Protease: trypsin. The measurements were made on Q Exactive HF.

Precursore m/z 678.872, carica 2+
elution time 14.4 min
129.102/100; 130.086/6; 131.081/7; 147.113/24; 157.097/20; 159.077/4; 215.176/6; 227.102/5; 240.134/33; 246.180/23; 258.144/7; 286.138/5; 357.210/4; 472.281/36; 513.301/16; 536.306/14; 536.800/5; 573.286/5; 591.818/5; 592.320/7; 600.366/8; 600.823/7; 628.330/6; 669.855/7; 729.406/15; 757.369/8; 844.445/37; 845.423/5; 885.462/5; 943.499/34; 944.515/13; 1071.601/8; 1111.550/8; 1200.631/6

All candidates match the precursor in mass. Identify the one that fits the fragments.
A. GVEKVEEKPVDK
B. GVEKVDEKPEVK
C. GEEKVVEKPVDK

B = GVEKVDEKPEVK. Matched b and y ion counts: 10 for A, 18 for B and 1 for C.

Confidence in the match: 99%
Fragment annotation:
| m/z | ion |
|---|---|
| 129.102 | a2 |
| 130.086 | y1-NH3 |
| 147.113 | y1 |
| 157.097 | b2 |
| 227.102 | int. PE |
| 246.180 | y2 |
| 258.144 | a3 |
| 286.138 | b3 |
| 357.210 | y3-H2O |
| 472.281 | y4 |
| 513.301 | b5 |
| 536.306 | y9²⁺ |
| 591.818 | y10-H2O²⁺ |
| 592.320 | y10-NH3²⁺ |
| 600.366 | y5 |
| 600.823 | y10²⁺ |
| 628.330 | b6 |
| 669.855 | precursor-H2O²⁺ |
| 729.406 | y6 |
| 757.369 | b7 |
| 844.445 | y7 |
| 885.462 | b8 |
| 943.499 | y8 |
| 1071.601 | y9 |
| 1111.550 | b10 |
| 1200.631 | y10 |